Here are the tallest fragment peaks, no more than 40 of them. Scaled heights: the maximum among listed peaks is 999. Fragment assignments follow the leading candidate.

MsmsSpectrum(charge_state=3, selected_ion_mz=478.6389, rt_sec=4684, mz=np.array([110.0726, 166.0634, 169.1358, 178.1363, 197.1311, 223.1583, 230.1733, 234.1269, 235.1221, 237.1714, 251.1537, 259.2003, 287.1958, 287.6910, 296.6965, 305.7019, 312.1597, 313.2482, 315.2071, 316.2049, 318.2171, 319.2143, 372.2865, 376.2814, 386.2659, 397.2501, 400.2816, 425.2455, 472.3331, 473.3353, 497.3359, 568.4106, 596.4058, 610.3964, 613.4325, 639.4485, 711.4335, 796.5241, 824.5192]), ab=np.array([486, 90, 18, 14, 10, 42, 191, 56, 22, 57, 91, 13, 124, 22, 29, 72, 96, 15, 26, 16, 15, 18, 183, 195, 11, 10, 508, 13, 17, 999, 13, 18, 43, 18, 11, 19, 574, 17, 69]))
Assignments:
- 376.2814: y1
- 473.3353: y2
- 237.1714: y2^2
- 610.3964: y3
- 305.7019: y3^2
- 287.1958: b1
- 400.2816: b2
- 497.3359: b3
- 596.4058: b4
- 711.4335: b5
- 824.5192: b6
- 259.2003: a1
- 372.2865: a2
- 568.4106: a4
- 796.5241: a6
- 169.1358: PV-CO internal
- 197.1311: PV internal
- 223.1583: IH-CO internal
- 235.1221: HP internal
- 251.1537: IH internal
- 312.1597: PVD internal
- 425.2455: IPVD internal
- 110.0726: imm. H
- 230.1733: intact tag
Best candidate: [TMT6plex]-GIPVDIHPK[TMT6plex], 99%
Formula: C61[13C]8H114N14[15N]2O16 | Calculated mass: 1432.8808 Da | Intensity explained: 91% | Neutral mass: 1432.895 Da | Order not shown by the fragments: none

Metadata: The sample was prepared from Desulfitobacterium hafniense DCB-2. The sample: strain: DCB-2; material: cells; extract: OFF-Gel peptide fraction; fraction: 09. Proteins were cut into peptides with trypsin. Instrument used: Orbitrap Fusion Lumos. Fragmentation used: HCD.